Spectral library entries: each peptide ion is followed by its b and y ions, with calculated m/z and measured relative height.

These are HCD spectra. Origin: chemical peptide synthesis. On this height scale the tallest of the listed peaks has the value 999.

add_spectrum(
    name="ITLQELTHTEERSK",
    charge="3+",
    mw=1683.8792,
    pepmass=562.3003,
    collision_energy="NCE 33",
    mz=[147.113,215.139,390.246,519.285,519.289,550.788,585.324,615.310,648.328,648.331,679.339,735.881,749.379,786.405,886.438,987.485],
    y=[367,543,66,138,138,68,141,307,127,127,542,996,275,999,237,187],
    label=["y1","b2","y3","b9++","y4","y9++","b5","y10++","b11++","y5","y11++","y12++","y6","y13++","y7","y8"]
)

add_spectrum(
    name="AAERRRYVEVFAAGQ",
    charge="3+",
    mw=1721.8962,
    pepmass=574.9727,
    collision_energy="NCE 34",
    mz=[143.081,147.076,204.098,275.135,346.172,370.717,428.225,452.249,501.783,566.305,584.326,615.839,689.373,724.891,726.397,760.410,788.921],
    y=[31,688,619,74,12,14,34,10,11,238,17,269,576,999,21,537,574],
    label=["b2","y1","y2","y3","y4","b6++","b4","b7++","b8++","b9++","b5","b10++","b11++","b12++","y12++","b13++","b14++"]
)

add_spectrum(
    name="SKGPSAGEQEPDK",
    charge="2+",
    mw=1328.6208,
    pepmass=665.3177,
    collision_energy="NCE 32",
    mz=[147.113,216.134,262.140,273.156,359.193,488.235,528.278,529.243,557.754,592.265,616.294,621.802,714.342,745.336,802.358,842.400,873.395,960.427,971.443,1057.480,1114.501,1183.523],
    y=[103,450,52,94,459,46,47,149,133,16,82,161,72,40,255,13,166,155,195,316,999,46],
    label=["y1","b2","y2","b3","y3","y4","b6","y10++","y11++","b12++","y5","y12++","b8","y6","y7","b9","y8","y9","b10","y10","y11","b12"]
)

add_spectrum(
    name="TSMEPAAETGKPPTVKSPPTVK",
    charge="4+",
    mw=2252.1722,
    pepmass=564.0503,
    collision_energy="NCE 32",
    mz=[147.113,189.087,246.181,320.127,378.734,444.282,449.170,527.319,541.334,569.993,575.845,602.344,628.366,639.893,645.358,668.403,718.927,756.461,783.448,818.967,854.486,903.012,1053.630,1150.683],
    y=[76,219,21,35,17,18,43,24,98,30,274,999,115,27,23,89,165,27,115,189,94,212,27,142],
    label=["y1","b2","y2","b3","y7++","y4","b4","y10++","y5","y17+++","y11++","y18+++","y6","y12++","y19+++","y13++","y14++","y7","y15++","y16++","y17++","y18++","y10","y11"]
)

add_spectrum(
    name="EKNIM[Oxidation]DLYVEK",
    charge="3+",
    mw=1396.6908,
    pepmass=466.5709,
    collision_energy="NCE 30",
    mz=[147.113,188.116,258.145,269.647,276.155,326.189,372.188,374.171,375.224,457.220,485.272,538.287,634.831,651.371,747.334,766.398,860.418,913.434],
    y=[375,12,355,44,445,16,30,28,432,29,43,999,50,207,130,414,14,44],
    label=["y1","y3++","b2","y4++","y2","y5++","b3","b6++","y3","y7++","b4","y4","y10++","y5","b6","y6","b7","y7"]
)

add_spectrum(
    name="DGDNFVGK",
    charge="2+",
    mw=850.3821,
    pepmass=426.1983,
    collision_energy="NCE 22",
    mz=[147.113,173.056,204.134,282.661,288.083,303.203,340.174,368.685,402.126,450.271,549.194,564.314,648.262,679.341,736.362],
    y=[86,237,999,8,114,245,22,54,35,202,88,237,78,354,277],
    label=["y1","b2","y2","y5++","b3","y3","y6++","y7++","b4","y4","b5","y5","b6","y6","y7"]
)

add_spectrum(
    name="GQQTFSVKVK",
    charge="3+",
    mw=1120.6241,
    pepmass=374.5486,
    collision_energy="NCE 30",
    mz=[147.113,186.087,237.176,246.181,280.692,314.146,354.226,374.276,404.750,473.345,560.377,707.445,808.493],
    y=[458,515,16,406,199,116,241,542,92,363,999,427,123],
    label=["y1","b2","y4++","y2","y5++","b3","y6++","y3","y7++","y4","y5","y6","y7"]
)

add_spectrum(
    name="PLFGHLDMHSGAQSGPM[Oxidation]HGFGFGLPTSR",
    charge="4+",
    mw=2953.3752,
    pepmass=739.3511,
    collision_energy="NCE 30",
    mz=[175.119,211.144,287.171,358.213,390.706,460.251,524.755,568.271,588.283,588.301,596.782,630.357,632.301,639.623,658.630,665.377,681.987,696.330,707.652,710.346,725.667,726.660,738.856,768.357,777.425,780.404,782.372,801.704,834.447,846.402,847.390,866.397,890.401,910.431,911.444,915.420,953.115,953.947,981.515,1038.537,1175.596],
    y=[124,999,67,89,64,402,135,158,154,154,92,276,129,75,136,84,109,128,65,76,215,71,259,148,178,433,214,103,438,100,205,288,130,237,252,553,92,227,279,367,75],
    label=["y1","b2","y5++","b3","b7++","y4","b9++","b10++","y17+++","y11++","b11++","y6","b12++","b18+++","b19+++","b6","y20+++","b13++","b20+++","y13++","y21+++","b21+++","y14++","b15++","y7","b7","y15++","y23+++","y8","y16++","y24+++","y25+++","b17++","y18++","b8","y26+++","y27+++","y19++","y9","y10","y11"]
)